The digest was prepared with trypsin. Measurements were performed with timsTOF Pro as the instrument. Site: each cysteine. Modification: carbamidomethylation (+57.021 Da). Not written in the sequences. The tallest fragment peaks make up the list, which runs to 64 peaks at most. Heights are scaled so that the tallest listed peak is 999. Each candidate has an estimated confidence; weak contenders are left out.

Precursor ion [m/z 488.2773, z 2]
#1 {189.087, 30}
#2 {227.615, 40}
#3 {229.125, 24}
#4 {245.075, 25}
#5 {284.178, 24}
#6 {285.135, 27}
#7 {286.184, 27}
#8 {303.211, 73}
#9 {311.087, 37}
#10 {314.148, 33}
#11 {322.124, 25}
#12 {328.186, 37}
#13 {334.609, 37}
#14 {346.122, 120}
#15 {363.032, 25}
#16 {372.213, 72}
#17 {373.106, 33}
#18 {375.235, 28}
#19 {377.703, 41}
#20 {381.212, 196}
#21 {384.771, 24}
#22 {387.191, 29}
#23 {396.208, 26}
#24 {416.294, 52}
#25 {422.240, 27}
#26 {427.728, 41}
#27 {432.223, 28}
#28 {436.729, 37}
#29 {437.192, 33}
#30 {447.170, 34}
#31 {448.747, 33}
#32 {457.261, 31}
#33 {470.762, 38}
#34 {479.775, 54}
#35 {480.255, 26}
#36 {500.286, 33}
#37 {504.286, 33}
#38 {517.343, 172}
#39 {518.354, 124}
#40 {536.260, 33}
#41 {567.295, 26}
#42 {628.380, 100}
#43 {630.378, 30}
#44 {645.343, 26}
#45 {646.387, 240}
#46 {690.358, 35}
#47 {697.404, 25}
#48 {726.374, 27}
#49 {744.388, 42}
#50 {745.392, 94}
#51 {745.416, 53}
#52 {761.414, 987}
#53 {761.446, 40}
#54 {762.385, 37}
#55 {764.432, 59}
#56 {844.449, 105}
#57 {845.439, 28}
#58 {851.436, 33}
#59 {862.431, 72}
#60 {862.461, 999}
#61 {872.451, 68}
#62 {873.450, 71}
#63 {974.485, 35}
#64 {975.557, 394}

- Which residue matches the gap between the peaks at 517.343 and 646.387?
  The observed gap, 129.044, agrees with the residue mass of glutamate (E), 129.043.

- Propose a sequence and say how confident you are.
  LTDETLKR (99%)

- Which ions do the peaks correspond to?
  int(DE)	245.075
y2-NH3	286.184
y2	303.211
int(TDE)	346.122
y6++	381.212
y3	416.294
int(TDET)	447.170
y4	517.343
y5-H2O	628.380
y5	646.387
y6-NH3	744.388
y6	761.414
y7-H2O	844.449
y7-NH3	845.439
y7	862.461

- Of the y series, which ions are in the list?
  y2, y3, y4, y5, y6 and y7.

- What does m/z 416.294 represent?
  m/z 416.294 is identified as y3, representing the last 3 residues (LKR), charge 1+.